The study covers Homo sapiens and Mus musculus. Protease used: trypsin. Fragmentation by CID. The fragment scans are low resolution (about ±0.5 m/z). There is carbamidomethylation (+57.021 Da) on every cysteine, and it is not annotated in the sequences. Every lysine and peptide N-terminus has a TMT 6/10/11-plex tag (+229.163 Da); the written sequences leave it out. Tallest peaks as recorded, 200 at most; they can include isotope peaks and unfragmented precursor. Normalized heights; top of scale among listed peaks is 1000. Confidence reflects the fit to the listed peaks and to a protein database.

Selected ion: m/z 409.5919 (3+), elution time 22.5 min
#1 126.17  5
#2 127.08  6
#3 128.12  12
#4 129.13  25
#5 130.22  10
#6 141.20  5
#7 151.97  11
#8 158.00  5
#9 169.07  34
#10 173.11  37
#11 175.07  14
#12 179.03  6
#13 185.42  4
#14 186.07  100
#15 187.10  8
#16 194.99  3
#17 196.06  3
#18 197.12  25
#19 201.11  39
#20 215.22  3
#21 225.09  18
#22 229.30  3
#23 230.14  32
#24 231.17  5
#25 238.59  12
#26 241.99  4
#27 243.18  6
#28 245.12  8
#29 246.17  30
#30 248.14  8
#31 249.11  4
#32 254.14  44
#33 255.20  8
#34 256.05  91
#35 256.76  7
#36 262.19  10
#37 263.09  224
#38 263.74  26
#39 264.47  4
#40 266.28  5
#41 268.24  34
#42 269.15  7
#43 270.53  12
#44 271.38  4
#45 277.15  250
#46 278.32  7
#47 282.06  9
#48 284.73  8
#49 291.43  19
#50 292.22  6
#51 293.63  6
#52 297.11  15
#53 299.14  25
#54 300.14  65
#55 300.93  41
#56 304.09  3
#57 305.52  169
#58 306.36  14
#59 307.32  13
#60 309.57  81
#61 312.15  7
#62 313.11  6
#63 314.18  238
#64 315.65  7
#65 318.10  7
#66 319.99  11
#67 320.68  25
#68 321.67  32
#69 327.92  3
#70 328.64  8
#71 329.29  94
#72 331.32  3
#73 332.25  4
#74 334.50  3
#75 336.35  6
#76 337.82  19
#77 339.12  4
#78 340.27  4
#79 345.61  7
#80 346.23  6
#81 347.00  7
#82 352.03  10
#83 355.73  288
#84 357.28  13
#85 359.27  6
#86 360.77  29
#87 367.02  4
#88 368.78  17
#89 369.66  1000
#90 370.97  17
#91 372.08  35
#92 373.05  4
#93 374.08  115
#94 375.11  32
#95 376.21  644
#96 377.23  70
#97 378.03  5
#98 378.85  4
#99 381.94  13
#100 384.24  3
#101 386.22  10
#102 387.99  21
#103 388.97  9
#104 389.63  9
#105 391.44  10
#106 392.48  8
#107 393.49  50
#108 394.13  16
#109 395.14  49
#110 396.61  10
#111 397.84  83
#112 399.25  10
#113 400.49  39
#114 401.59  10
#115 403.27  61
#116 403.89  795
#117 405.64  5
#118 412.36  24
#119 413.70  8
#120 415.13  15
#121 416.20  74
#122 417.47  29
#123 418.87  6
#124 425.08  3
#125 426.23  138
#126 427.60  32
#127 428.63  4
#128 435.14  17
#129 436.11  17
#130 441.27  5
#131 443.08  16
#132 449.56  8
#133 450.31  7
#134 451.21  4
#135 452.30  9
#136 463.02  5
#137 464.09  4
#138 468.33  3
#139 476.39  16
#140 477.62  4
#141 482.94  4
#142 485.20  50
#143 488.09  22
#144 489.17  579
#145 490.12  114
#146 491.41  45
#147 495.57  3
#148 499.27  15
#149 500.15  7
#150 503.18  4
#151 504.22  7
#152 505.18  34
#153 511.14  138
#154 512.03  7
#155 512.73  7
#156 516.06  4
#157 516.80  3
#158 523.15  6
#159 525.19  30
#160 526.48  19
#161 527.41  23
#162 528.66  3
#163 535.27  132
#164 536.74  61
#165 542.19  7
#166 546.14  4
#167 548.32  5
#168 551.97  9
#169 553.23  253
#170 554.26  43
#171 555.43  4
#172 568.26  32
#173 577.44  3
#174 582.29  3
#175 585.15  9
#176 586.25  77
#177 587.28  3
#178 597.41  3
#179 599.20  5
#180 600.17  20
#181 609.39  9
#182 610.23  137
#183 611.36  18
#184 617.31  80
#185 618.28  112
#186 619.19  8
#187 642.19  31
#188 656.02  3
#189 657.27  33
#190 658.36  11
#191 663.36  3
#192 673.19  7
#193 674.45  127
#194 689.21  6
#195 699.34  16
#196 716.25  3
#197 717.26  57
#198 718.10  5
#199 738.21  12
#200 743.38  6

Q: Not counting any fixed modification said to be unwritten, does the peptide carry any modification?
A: No, none to report.

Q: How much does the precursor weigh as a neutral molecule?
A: Applying (m/z − 1.00728) × 3 yields 1225.754 Da.

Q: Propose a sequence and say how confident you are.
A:
1. VSHGQIK	99%

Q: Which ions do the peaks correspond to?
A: y1 376.21 | y2 489.17 | y3 617.31 | y4 674.45 | b2 416.20 | b3 553.23 | b3^2 277.15 | b4 610.23 | b4^2 305.52 | b5^2 369.66 | b6^2 426.23 | b3-H2O 535.27 | b1 or y4-NH3^2 329.29 | p-H2O^3 403.89 | y1 isotope 377.23 | y2 isotope 490.12 | b3 isotope 554.26 | b4 isotope 611.36

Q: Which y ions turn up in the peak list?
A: y1, y2, y3 and y4.

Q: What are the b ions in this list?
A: b2, b3, b4, b5 and b6.